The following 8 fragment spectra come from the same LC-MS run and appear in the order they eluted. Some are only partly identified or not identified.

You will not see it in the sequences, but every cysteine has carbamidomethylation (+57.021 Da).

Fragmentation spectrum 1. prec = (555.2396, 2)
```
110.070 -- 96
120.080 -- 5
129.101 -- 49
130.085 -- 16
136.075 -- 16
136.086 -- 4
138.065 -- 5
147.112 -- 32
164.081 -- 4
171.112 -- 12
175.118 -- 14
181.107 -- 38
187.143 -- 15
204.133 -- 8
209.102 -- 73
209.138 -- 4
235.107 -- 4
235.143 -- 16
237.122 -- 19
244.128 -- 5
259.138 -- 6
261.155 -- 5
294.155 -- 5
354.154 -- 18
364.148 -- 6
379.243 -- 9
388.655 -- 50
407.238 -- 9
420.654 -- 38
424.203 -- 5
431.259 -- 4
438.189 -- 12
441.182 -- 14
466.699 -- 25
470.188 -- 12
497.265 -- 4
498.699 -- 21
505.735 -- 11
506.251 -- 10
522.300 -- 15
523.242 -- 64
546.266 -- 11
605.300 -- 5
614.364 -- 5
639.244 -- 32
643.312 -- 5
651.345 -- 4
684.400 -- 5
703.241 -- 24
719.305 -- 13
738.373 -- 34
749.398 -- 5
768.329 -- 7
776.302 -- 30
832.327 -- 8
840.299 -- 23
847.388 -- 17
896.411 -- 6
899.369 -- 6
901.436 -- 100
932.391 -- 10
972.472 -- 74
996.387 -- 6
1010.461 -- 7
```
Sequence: LGVHM(ox)DM(diox)MK
Chance of being right: 80%
Alternative assignments: LGVHM(ox)DMM(diox)K (5%)
The site of the modification is ambiguous.
Ion assignments (first sequence):
```
110.070 -- 96 "immonium H"
120.080 -- 5 "?"
129.101 -- 49 "y1-H2O"
130.085 -- 16 "y1-NH3"
136.075 -- 16 "?"
136.086 -- 4 "?"
138.065 -- 5 "?"
147.112 -- 32 "y1"
164.081 -- 4 "?"
171.112 -- 12 "b2"
175.118 -- 14 "?"
181.107 -- 38 "?"
187.143 -- 15 "?"
204.133 -- 8 "?"
209.102 -- 73 "?"
209.138 -- 4 "?"
235.107 -- 4 "?"
235.143 -- 16 "?"
237.122 -- 19 "?"
244.128 -- 5 "?"
259.138 -- 6 "?"
261.155 -- 5 "?"
294.155 -- 5 "internal GVH"
354.154 -- 18 "?"
364.148 -- 6 "?"
379.243 -- 9 "a4"
388.655 -- 50 "y6-CH4SO++"
407.238 -- 9 "b4"
420.654 -- 38 "y6++"
424.203 -- 5 "?"
431.259 -- 4 "?"
438.189 -- 12 "y7-CH4SO++"
441.182 -- 14 "y3"
466.699 -- 25 "y8-CH4SO++"
470.188 -- 12 "y7++"
497.265 -- 4 "?"
498.699 -- 21 "y8++"
505.735 -- 11 "?"
506.251 -- 10 "?"
522.300 -- 15 "?"
523.242 -- 64 "prec-CH4SO++"
546.266 -- 11 "?"
605.300 -- 5 "b6-CH4SO"
614.364 -- 5 "?"
639.244 -- 32 "y5-CH4SO"
643.312 -- 5 "?"
651.345 -- 4 "?"
684.400 -- 5 "?"
703.241 -- 24 "y5"
719.305 -- 13 "?"
738.373 -- 34 "?"
749.398 -- 5 "?"
768.329 -- 7 "b7-CH4SO"
776.302 -- 30 "y6-CH4SO"
832.327 -- 8 "b7"
840.299 -- 23 "y6"
847.388 -- 17 "?"
896.411 -- 6 "?"
899.369 -- 6 "b8-CH4SO"
901.436 -- 100 "?"
932.391 -- 10 "y8-CH4SO"
972.472 -- 74 "?"
996.387 -- 6 "y8"
1010.461 -- 7 "?"
```

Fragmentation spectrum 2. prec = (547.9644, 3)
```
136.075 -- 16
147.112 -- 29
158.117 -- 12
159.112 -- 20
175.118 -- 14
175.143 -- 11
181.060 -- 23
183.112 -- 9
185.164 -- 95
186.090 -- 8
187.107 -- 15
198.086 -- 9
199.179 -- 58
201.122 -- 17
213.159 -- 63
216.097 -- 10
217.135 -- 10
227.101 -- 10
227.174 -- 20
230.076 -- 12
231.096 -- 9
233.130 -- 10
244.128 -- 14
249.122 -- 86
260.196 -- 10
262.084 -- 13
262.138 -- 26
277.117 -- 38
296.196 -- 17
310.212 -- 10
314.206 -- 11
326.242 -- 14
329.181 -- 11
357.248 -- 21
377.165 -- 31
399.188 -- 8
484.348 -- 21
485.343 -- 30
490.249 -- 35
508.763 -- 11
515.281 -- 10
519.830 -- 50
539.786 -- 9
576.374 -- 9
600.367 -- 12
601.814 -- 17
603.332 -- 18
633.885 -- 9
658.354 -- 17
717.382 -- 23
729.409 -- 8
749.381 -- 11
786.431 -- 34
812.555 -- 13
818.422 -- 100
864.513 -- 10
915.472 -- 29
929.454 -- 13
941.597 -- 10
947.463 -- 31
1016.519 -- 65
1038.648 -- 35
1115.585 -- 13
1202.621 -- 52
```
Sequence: NM(ox)NDLPESIKPIVK(me2)
Chance of being right: 40%
Alternative assignments: something unlisted (60%)
Ion assignments:
```
136.075 -- 16 "?"
147.112 -- 29 "?"
158.117 -- 12 "y1-NH3"
159.112 -- 20 "?"
175.118 -- 14 "?"
175.143 -- 11 "y1"
181.060 -- 23 "?"
183.112 -- 9 "?"
185.164 -- 95 "?"
186.090 -- 8 "?"
187.107 -- 15 "?"
198.086 -- 9 "b2-CH4SO"
199.179 -- 58 "?"
201.122 -- 17 "?"
213.159 -- 63 "?"
216.097 -- 10 "?"
217.135 -- 10 "?"
227.101 -- 10 "?"
227.174 -- 20 "?"
230.076 -- 12 "?"
231.096 -- 9 "?"
233.130 -- 10 "?"
244.128 -- 14 "?"
249.122 -- 86 "?"
260.196 -- 10 "?"
262.084 -- 13 "b2"
262.138 -- 26 "?"
277.117 -- 38 "?"
296.196 -- 17 "?"
310.212 -- 10 "?"
314.206 -- 11 "?"
326.242 -- 14 "?"
329.181 -- 11 "?"
357.248 -- 21 "?"
377.165 -- 31 "?"
399.188 -- 8 "?"
484.348 -- 21 "y4"
485.343 -- 30 "?"
490.249 -- 35 "?"
508.763 -- 11 "?"
515.281 -- 10 "?"
519.830 -- 50 "y9++"
539.786 -- 9 "?"
576.374 -- 9 "y10++"
600.367 -- 12 "?"
601.814 -- 17 "?"
603.332 -- 18 "?"
633.885 -- 9 "y11++"
658.354 -- 17 "?"
717.382 -- 23 "?"
729.409 -- 8 "?"
749.381 -- 11 "?"
786.431 -- 34 "?"
812.555 -- 13 "y7"
818.422 -- 100 "?"
864.513 -- 10 "?"
915.472 -- 29 "?"
929.454 -- 13 "?"
941.597 -- 10 "y8"
947.463 -- 31 "?"
1016.519 -- 65 "?"
1038.648 -- 35 "y9"
1115.585 -- 13 "?"
1202.621 -- 52 "?"
```

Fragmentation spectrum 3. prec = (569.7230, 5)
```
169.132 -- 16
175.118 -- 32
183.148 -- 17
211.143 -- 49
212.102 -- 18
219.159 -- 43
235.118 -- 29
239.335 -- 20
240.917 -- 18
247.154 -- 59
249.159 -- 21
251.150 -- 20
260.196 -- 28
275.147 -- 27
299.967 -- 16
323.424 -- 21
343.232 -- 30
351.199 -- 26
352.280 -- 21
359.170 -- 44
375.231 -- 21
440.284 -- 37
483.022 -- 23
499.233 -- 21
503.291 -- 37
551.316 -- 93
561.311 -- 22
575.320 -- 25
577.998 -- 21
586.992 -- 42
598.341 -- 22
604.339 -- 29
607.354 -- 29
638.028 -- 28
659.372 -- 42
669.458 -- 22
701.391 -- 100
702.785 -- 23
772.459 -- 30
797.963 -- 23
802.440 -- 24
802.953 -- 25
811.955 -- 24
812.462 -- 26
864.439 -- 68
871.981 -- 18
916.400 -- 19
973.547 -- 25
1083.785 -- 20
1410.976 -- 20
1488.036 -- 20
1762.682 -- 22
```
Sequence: HPTIADRVPLLHIASHLGITPTQLSR via the M+1 peak
Chance of being right: 90%
Backbone bonds with an ion: 9 of 25
Residues whose order the peaks leave open: H1-P2, T3-L11, H12-H16, L17-I19, L24-S25
Ion assignments:
```
169.132 -- 16 "?"
175.118 -- 32 "y1"
183.148 -- 17 "?"
211.143 -- 49 "?"
212.102 -- 18 "?"
219.159 -- 43 "?"
235.118 -- 29 "b2"
239.335 -- 20 "?"
240.917 -- 18 "?"
247.154 -- 59 "?"
249.159 -- 21 "?"
251.150 -- 20 "?"
260.196 -- 28 "?"
275.147 -- 27 "?"
299.967 -- 16 "?"
323.424 -- 21 "?"
343.232 -- 30 "?"
351.199 -- 26 "y6++"
352.280 -- 21 "?"
359.170 -- 44 "?"
375.231 -- 21 "y3"
440.284 -- 37 "?"
483.022 -- 23 "?"
499.233 -- 21 "?"
503.291 -- 37 "y4"
551.316 -- 93 "?"
561.311 -- 22 "?"
575.320 -- 25 "?"
577.998 -- 21 "?"
586.992 -- 42 "b16+++"
598.341 -- 22 "?"
604.339 -- 29 "y5"
607.354 -- 29 "b11++"
638.028 -- 28 "?"
659.372 -- 42 "?"
669.458 -- 22 "?"
701.391 -- 100 "y6"
702.785 -- 23 "?"
772.459 -- 30 "?"
797.963 -- 23 "?"
802.440 -- 24 "y7"
802.953 -- 25 "b15-NH3++"
811.955 -- 24 "?"
812.462 -- 26 "?"
864.439 -- 68 "?"
871.981 -- 18 "?"
916.400 -- 19 "?"
973.547 -- 25 "?"
1083.785 -- 20 "?"
1410.976 -- 20 "?"
1488.036 -- 20 "?"
1762.682 -- 22 "?"
```

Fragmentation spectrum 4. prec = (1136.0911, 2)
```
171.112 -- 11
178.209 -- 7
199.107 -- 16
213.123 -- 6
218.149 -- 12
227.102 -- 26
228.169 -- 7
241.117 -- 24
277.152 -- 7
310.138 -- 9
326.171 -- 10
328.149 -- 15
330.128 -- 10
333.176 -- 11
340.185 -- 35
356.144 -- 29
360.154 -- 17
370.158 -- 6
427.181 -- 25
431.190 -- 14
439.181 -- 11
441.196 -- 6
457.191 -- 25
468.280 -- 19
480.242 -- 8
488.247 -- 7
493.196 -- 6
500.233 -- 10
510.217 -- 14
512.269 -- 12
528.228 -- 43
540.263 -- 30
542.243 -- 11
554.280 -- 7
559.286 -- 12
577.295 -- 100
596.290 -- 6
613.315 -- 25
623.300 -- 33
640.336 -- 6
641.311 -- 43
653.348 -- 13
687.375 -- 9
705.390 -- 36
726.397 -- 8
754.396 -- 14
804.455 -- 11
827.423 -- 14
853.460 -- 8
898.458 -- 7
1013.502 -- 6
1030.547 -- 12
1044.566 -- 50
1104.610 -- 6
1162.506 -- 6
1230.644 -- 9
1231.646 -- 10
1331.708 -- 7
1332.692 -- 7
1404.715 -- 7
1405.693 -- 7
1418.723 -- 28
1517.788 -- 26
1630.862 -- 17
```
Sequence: TPEEALIVSTWPE(me)VKPFDAK
Chance of being right: 90%
Precursor error: -7.0 ppm
Backbone bonds with an ion: 15 of 19
Residues whose order the peaks leave open: T1-P2, S9-T10, P12-E13, A19-K20
Ion assignments:
```
171.112 -- 11 "a2"
178.209 -- 7 "?"
199.107 -- 16 "b2"
213.123 -- 6 "internal PE(me)-CO"
218.149 -- 12 "y2"
227.102 -- 26 "internal PE"
228.169 -- 7 "internal VK"
241.117 -- 24 "internal PE(me)"
277.152 -- 7 "?"
310.138 -- 9 "b3-H2O"
326.171 -- 10 "?"
328.149 -- 15 "b3"
330.128 -- 10 "internal EEA"
333.176 -- 11 "y3"
340.185 -- 35 "internal PE(me)V"
356.144 -- 29 "internal PEE"
360.154 -- 17 "internal PFD"
370.158 -- 6 "?"
427.181 -- 25 "internal PEEA"
431.190 -- 14 "internal PFDA"
439.181 -- 11 "b4-H2O"
441.196 -- 6 "?"
457.191 -- 25 "b4"
468.280 -- 19 "internal PE(me)VK"
480.242 -- 8 "y4"
488.247 -- 7 "internal KPFD"
493.196 -- 6 "?"
500.233 -- 10 "a5"
510.217 -- 14 "b5-H2O"
512.269 -- 12 "?"
528.228 -- 43 "b5"
540.263 -- 30 "internal PEEAL"
542.243 -- 11 "?"
554.280 -- 7 "?"
559.286 -- 12 "y5-H2O"
577.295 -- 100 "y5"
596.290 -- 6 "?"
613.315 -- 25 "a6"
623.300 -- 33 "b6-H2O"
640.336 -- 6 "?"
641.311 -- 43 "b6"
653.348 -- 13 "internal PEEALI"
687.375 -- 9 "y6-H2O"
705.390 -- 36 "y6"
726.397 -- 8 "a7"
754.396 -- 14 "b7"
804.455 -- 11 "y7"
827.423 -- 14 "?"
853.460 -- 8 "b8"
898.458 -- 7 "?"
1013.502 -- 6 "?"
1030.547 -- 12 "?"
1044.566 -- 50 "y9"
1104.610 -- 6 "?"
1162.506 -- 6 "?"
1230.644 -- 9 "y10"
1231.646 -- 10 "y10 M+1"
1331.708 -- 7 "?"
1332.692 -- 7 "?"
1404.715 -- 7 "?"
1405.693 -- 7 "?"
1418.723 -- 28 "y12"
1517.788 -- 26 "y13"
1630.862 -- 17 "y14"
```

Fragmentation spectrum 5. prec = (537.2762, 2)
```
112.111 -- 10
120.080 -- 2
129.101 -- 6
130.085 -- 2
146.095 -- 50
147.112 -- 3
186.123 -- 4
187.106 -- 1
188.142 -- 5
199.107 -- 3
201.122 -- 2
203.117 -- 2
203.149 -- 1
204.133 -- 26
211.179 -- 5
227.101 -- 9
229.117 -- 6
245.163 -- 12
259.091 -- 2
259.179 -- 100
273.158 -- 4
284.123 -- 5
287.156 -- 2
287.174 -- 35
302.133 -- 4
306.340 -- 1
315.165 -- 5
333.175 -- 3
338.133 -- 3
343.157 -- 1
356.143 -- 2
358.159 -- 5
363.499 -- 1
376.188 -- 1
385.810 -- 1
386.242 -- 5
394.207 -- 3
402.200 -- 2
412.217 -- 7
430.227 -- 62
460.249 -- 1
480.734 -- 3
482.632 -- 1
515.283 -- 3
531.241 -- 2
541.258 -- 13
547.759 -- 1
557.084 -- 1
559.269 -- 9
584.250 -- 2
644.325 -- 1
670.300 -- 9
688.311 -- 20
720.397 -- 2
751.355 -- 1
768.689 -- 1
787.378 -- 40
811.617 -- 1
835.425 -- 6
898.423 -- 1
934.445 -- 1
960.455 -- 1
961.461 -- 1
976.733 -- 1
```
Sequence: (+26)-LFVEEPEGK
Chance of being right: 85%
Alternative assignments: something unlisted (15%)
Precursor error: -5.8 ppm
Backbone bonds with an ion: 8 of 8
Residues whose order the peaks leave open: none
Ion assignments:
```
112.111 -- 10 "a1"
120.080 -- 2 "immonium F"
129.101 -- 6 "y1-H2O"
130.085 -- 2 "y1-NH3"
146.095 -- 50 "?"
147.112 -- 3 "y1"
186.123 -- 4 "y2-H2O"
187.106 -- 1 "y2-NH3"
188.142 -- 5 "?"
199.107 -- 3 "internal EP-CO"
201.122 -- 2 "internal VE-CO"
203.117 -- 2 "?"
203.149 -- 1 "?"
204.133 -- 26 "y2"
211.179 -- 5 "?"
227.101 -- 9 "internal EP"
229.117 -- 6 "internal VE"
245.163 -- 12 "?"
259.091 -- 2 "internal EE"
259.179 -- 100 "a2"
273.158 -- 4 "?"
284.123 -- 5 "internal PEG"
287.156 -- 2 "?"
287.174 -- 35 "b2"
302.133 -- 4 "?"
306.340 -- 1 "?"
315.165 -- 5 "y3-H2O"
333.175 -- 3 "y3"
338.133 -- 3 "internal EEP-H2O"
343.157 -- 1 "?"
356.143 -- 2 "internal EEP"
358.159 -- 5 "internal VEE"
363.499 -- 1 "?"
376.188 -- 1 "?"
385.810 -- 1 "?"
386.242 -- 5 "b3"
394.207 -- 3 "?"
402.200 -- 2 "?"
412.217 -- 7 "y4-H2O"
430.227 -- 62 "y4"
460.249 -- 1 "?"
480.734 -- 3 "?"
482.632 -- 1 "?"
515.283 -- 3 "b4"
531.241 -- 2 "?"
541.258 -- 13 "y5-H2O"
547.759 -- 1 "?"
557.084 -- 1 "?"
559.269 -- 9 "y5"
584.250 -- 2 "?"
644.325 -- 1 "b5"
670.300 -- 9 "y6-H2O"
688.311 -- 20 "y6"
720.397 -- 2 "?"
751.355 -- 1 "?"
768.689 -- 1 "?"
787.378 -- 40 "y7"
811.617 -- 1 "?"
835.425 -- 6 "?"
898.423 -- 1 "?"
934.445 -- 1 "y8"
960.455 -- 1 "?"
961.461 -- 1 "?"
976.733 -- 1 "?"
```

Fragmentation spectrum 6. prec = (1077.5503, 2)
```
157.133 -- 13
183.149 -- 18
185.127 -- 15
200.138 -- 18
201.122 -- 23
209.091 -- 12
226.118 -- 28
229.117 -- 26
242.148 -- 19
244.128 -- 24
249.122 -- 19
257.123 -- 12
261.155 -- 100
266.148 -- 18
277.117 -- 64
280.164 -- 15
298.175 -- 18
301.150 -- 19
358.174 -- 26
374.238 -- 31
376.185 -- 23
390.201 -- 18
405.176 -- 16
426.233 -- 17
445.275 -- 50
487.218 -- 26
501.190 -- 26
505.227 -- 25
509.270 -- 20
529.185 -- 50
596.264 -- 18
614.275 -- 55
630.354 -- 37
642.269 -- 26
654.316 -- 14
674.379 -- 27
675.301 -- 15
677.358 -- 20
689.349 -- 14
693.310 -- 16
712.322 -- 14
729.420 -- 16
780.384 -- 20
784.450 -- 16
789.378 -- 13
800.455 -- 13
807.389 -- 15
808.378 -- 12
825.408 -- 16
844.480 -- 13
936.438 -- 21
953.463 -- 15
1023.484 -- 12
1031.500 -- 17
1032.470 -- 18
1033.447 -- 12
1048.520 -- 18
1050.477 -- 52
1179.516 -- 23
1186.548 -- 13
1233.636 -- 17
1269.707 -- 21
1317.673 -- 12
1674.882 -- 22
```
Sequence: EVFEIALQNEIAVTQAINK and an aluminium ion in place of three protons (+23.958 Da), position not fixed by the fragments
Chance of being right: 90%
Ion assignments:
```
157.133 -- 13 "?"
183.149 -- 18 "?"
185.127 -- 15 "?"
200.138 -- 18 "?"
201.122 -- 23 "a2"
209.091 -- 12 "?"
226.118 -- 28 "?"
229.117 -- 26 "b2"
242.148 -- 19 "?"
244.128 -- 24 "y2-NH3"
249.122 -- 19 "?"
257.123 -- 12 "?"
261.155 -- 100 "y2"
266.148 -- 18 "?"
277.117 -- 64 "?"
280.164 -- 15 "?"
298.175 -- 18 "?"
301.150 -- 19 "internal TQA"
358.174 -- 26 "b3-H2O"
374.238 -- 31 "y3"
376.185 -- 23 "b3"
390.201 -- 18 "?"
405.176 -- 16 "?"
426.233 -- 17 "?"
445.275 -- 50 "y4"
487.218 -- 26 "?"
501.190 -- 26 "a4"
505.227 -- 25 "?"
509.270 -- 20 "?"
529.185 -- 50 "b4"
596.264 -- 18 "?"
614.275 -- 55 "a5"
630.354 -- 37 "?"
642.269 -- 26 "b5"
654.316 -- 14 "?"
674.379 -- 27 "y6"
675.301 -- 15 "?"
677.358 -- 20 "?"
689.349 -- 14 "?"
693.310 -- 16 "?"
712.322 -- 14 "?"
729.420 -- 16 "?"
780.384 -- 20 "?"
784.450 -- 16 "?"
789.378 -- 13 "?"
800.455 -- 13 "?"
807.389 -- 15 "?"
808.378 -- 12 "b7-H2O"
825.408 -- 16 "?"
844.480 -- 13 "y8"
936.438 -- 21 "b8-H2O"
953.463 -- 15 "?"
1023.484 -- 12 "?"
1031.500 -- 17 "?"
1032.470 -- 18 "?"
1033.447 -- 12 "?"
1048.520 -- 18 "?"
1050.477 -- 52 "b9-H2O"
1179.516 -- 23 "b10-H2O"
1186.548 -- 13 "?"
1233.636 -- 17 "?"
1269.707 -- 21 "?"
1317.673 -- 12 "?"
1674.882 -- 22 "?"
```

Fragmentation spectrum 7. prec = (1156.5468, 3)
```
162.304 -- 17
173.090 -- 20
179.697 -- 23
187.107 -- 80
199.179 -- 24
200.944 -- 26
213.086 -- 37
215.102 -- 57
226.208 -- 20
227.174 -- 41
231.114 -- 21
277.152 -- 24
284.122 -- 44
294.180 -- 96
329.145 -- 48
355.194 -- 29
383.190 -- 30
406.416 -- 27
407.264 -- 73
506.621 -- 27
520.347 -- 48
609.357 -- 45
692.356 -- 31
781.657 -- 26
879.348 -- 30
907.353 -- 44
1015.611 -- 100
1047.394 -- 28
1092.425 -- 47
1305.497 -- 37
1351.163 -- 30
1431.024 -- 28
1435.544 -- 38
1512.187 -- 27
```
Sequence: DVNYN(deam)YHANPDMYYLTGYKEPDAVLLLFK
Chance of being right: 80%
Alternative assignments: DVNYNYHAN(deam)PDMYYLTGYKEPDAVLLLFK (5%); something unlisted (15%)
The site of the modification is ambiguous.
Ion assignments (first sequence):
```
162.304 -- 17 "?"
173.090 -- 20 "?"
179.697 -- 23 "?"
187.107 -- 80 "a2"
199.179 -- 24 "internal LL-CO"
200.944 -- 26 "?"
213.086 -- 37 "internal PD"
215.102 -- 57 "b2"
226.208 -- 20 "?"
227.174 -- 41 "internal LL"
231.114 -- 21 "?"
277.152 -- 24 "y2-NH3"
284.122 -- 44 "internal PDA"
294.180 -- 96 "y2"
329.145 -- 48 "b3"
355.194 -- 29 "internal KEP"
383.190 -- 30 "internal PDAV"
406.416 -- 27 "?"
407.264 -- 73 "y3"
506.621 -- 27 "?"
520.347 -- 48 "y4"
609.357 -- 45 "internal PDAVLL"
692.356 -- 31 "?"
781.657 -- 26 "?"
879.348 -- 30 "?"
907.353 -- 44 "b7"
1015.611 -- 100 "y9"
1047.394 -- 28 "?"
1092.425 -- 47 "b9"
1305.497 -- 37 "?"
1351.163 -- 30 "?"
1431.024 -- 28 "?"
1435.544 -- 38 "b12"
1512.187 -- 27 "?"
```

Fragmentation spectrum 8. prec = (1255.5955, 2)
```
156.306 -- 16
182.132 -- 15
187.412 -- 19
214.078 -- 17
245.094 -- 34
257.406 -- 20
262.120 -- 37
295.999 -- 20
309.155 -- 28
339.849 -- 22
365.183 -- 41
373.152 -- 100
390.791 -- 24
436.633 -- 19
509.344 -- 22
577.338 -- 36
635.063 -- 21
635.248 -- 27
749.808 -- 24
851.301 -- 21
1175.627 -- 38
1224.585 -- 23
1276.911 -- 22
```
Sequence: (ac)-MAQFDM(ox)NPQTIADGILELVSMK
Chance of being right: 40%
Alternative assignments: something unlisted (60%)
Ion assignments:
```
156.306 -- 16 "?"
182.132 -- 15 "?"
187.412 -- 19 "?"
214.078 -- 17 "?"
245.094 -- 34 "b2"
257.406 -- 20 "?"
262.120 -- 37 "?"
295.999 -- 20 "?"
309.155 -- 28 "?"
339.849 -- 22 "?"
365.183 -- 41 "y3"
373.152 -- 100 "b3"
390.791 -- 24 "?"
436.633 -- 19 "?"
509.344 -- 22 "?"
577.338 -- 36 "y5"
635.063 -- 21 "?"
635.248 -- 27 "b5"
749.808 -- 24 "?"
851.301 -- 21 "?"
1175.627 -- 38 "y11"
1224.585 -- 23 "?"
1276.911 -- 22 "?"
```

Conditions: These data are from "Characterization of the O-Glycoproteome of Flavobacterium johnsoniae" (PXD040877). The sample was taken from Flavobacterium johnsoniae UW101. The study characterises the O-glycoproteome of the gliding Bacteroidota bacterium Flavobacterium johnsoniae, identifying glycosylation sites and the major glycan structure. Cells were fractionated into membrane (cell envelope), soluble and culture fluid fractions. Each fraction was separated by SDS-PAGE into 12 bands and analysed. Sample conditions: strain: UW101; material: soluble fraction; extract: SDS-PAGE gel bands, trypsin digest. The digesting enzyme was trypsin. Tandem mass spectra were obtained on Orbitrap Fusion Lumos.